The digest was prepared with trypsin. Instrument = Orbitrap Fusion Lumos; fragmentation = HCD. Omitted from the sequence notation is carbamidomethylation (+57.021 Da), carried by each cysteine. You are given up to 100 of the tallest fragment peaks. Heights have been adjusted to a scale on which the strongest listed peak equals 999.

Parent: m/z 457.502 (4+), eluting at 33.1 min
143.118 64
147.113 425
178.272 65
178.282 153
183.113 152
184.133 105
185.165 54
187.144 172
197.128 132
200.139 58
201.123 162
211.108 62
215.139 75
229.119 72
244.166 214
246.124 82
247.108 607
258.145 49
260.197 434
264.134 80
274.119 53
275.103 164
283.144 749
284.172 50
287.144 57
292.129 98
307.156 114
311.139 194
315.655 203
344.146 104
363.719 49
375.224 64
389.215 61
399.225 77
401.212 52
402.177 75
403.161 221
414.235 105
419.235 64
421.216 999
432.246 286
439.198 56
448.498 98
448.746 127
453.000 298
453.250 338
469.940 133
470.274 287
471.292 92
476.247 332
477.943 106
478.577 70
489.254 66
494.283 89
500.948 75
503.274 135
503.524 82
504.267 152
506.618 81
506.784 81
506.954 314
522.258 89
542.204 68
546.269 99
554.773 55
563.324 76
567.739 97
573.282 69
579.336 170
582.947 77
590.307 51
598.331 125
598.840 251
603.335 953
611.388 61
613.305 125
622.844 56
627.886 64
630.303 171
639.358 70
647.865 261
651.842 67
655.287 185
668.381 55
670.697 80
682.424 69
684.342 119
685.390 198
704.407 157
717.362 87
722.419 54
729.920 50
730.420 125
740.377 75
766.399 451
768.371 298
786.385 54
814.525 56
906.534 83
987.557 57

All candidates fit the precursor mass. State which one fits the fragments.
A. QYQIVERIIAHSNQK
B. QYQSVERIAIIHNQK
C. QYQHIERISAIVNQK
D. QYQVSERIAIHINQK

Choice A, QYQIVERIIAHSNQK. Counting the matched b and y ions gives 12 for A, 6 for B, 6 for C and 6 for D.

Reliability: near certain, 99%
Assigned peaks: 147.113: y1, 453.250: precursor-NH3 4+, 476.247: y4, 453.000: precursor-H2O 4+, 432.246: y11 3+, 647.865: y11 2+, 598.840: b10-H2O 2+, 403.161: b3-NH3, 275.103: b2-NH3, 704.407: y12 2+, 469.940: y12 3+, 613.305: y5, 598.331: y10 2+, 684.342: y6, 307.156: y5 2+, 292.129: b2, 506.784: b8-H2O 2+, 264.134: a2, 563.324: b9-H2O 2+, 402.177: b3-H2O, 389.215: y3, 274.119: b2-H2O, 258.145: y2-NH3